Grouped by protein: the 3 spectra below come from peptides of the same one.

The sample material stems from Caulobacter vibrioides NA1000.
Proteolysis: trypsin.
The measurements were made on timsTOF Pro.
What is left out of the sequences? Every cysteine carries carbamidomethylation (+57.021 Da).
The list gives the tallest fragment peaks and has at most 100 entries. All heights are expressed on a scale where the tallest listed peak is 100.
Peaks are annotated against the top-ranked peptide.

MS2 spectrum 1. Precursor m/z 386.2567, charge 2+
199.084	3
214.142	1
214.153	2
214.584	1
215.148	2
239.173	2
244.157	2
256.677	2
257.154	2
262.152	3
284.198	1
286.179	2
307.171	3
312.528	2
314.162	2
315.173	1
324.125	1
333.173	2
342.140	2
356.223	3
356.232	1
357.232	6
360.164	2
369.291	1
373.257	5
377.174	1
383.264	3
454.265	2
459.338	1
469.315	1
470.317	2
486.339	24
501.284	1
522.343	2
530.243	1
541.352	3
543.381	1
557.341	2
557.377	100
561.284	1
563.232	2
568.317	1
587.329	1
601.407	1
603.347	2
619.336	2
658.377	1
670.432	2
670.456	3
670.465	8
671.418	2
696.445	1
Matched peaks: 373.257 -> y3 +VVR, 486.339 -> y4 +L, 557.377 -> y5 +A, 670.465 -> y6 +L, 286.179 -> b3 +TLA, 356.232 -> y3-NH3, 469.315 -> y4-NH3, 284.198 -> int. ALV, 383.264 -> int. ALVV
Likeliest peptide: TLALVVR (0.98)

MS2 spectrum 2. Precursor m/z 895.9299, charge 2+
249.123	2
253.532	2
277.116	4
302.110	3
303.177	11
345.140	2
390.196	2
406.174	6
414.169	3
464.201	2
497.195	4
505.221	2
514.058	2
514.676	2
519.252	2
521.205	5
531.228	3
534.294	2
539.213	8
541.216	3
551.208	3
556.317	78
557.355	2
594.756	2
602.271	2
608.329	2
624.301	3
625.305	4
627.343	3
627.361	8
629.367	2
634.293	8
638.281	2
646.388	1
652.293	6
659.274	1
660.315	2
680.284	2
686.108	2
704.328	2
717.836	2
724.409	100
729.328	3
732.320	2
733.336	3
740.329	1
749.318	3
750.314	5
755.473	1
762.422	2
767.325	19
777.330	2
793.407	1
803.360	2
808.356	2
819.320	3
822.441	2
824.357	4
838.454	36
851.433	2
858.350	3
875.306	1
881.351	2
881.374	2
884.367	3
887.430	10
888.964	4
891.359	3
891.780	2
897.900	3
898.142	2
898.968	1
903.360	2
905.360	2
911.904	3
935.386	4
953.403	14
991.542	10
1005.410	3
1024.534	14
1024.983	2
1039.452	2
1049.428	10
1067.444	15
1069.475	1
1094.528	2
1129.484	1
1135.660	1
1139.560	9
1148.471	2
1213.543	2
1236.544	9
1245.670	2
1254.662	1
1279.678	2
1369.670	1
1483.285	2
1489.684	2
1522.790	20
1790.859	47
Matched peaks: 303.177 -> y3 +AGR, 556.317 -> y6 +PGV, 627.361 -> y7 +A, 724.409 -> y8 +P, 838.454 -> y9 +N, 1024.534 -> y10 +W, 1139.560 -> y11 +D, 277.116 -> b2 +EF, 539.213 -> b4 +FD, 652.293 -> b5 +L, 767.325 -> b6 +D, 953.403 -> b7 +W, 1067.444 -> b8 +N, 406.174 -> b3-H2O, 521.205 -> b4-H2O, 634.293 -> b5-H2O, 749.318 -> b6-H2O, 935.386 -> b7-H2O, 1049.428 -> b8-H2O, 249.123 -> a2, 624.301 -> a5, 1039.452 -> a8, 1790.859 -> parent
Likeliest peptide: EFFDLDWNPAPGVAGR (0.99)

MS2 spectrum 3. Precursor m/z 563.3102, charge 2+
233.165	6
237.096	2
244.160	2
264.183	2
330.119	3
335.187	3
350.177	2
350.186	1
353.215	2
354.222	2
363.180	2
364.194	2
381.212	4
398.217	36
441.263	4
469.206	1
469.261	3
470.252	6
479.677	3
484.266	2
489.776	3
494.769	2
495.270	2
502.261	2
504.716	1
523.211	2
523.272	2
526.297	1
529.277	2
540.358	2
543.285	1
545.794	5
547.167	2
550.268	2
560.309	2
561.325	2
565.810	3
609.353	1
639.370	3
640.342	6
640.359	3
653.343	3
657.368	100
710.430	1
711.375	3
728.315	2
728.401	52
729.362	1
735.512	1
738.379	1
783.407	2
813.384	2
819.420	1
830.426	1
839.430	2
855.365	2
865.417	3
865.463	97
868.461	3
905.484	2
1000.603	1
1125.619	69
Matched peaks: 560.309 -> y5, 657.368 -> y6 +P, 728.401 -> y7 +A, 865.463 -> y8 +H, 489.776 -> y9 2+ +I, 398.217 -> b3 +FIH, 469.261 -> b4 +A, 653.343 -> b6 +PS, 543.285 -> y5-NH3, 640.342 -> y6-NH3, 711.375 -> y7-NH3, 233.165 -> a2, 1125.619 -> parent
Likeliest peptide: FIHAPSGQIR (0.99)

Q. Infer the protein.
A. N-acyl-D-glucosamine 2-epimerase (CCNA_03732, A0A0H3CCZ1).

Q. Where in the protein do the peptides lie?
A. TLALVVR (143-149), FIHAPSGQIR (212-221), EFFDLDWNPAPGVAGR (222-237).

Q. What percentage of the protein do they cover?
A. 9% of the sequence (33 out of 386 residues).